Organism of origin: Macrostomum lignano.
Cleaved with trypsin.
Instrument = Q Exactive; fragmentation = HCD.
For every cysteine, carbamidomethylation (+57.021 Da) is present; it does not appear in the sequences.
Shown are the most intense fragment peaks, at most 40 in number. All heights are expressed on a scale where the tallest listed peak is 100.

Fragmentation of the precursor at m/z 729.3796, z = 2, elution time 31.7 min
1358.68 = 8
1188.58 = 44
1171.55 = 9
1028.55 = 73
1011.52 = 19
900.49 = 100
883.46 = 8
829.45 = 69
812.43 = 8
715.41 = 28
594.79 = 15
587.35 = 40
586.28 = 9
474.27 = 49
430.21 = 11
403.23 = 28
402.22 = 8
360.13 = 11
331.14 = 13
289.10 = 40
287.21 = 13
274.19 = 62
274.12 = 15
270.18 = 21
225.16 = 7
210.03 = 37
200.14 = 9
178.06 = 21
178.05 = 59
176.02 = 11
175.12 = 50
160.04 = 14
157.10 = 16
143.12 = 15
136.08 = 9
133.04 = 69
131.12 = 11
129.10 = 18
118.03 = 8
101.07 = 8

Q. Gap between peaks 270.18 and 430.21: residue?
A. Spacing 160.03 -> cysteine (C) with carbamidomethylation, residue mass 160.03.

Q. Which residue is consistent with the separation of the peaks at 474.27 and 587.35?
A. Here the gap is 113.08, a match for leucine or isoleucine (L/I) with its residue mass of 113.08.

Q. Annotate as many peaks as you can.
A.
175.12: y1 +R
274.19: y2 +V
403.23: y3 +E
474.27: y4 +A
587.35: y5 +L
715.41: y6 +Q
829.45: y7 +N
900.49: y8 +A
1028.55: y9 +Q
1188.58: y10 +C
594.79: y10 2+
1358.68: y12 +GL
157.10: b2 +VG
270.18: b3 +L
430.21: b4 +C
812.43: y7-NH3
883.46: y8-NH3
1011.52: y9-NH3
1171.55: y10-NH3
586.28: y10-NH3 2+
129.10: a2
402.22: a4
274.12: LC internal
289.10: CQ internal
331.14: GLC internal
360.13: CQA internal
101.07: imm(Q)
133.04: imm(C(cam))

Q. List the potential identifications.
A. VGLCQANQLAEVR [confident, 99%]

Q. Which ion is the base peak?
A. The peak at m/z 900.49 comes from y8, that is, the last 8 residues (ANQLAEVR), charge 1+.

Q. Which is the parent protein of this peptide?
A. VWFD domain-containing protein (BOX15_Mlig008746g4, A0A267DGG5), residues 2028 to 2040 (not unique: other genes encoding it, 1).

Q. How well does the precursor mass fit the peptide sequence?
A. Since the calculated m/z is 729.3801, the error works out to -0.7 ppm.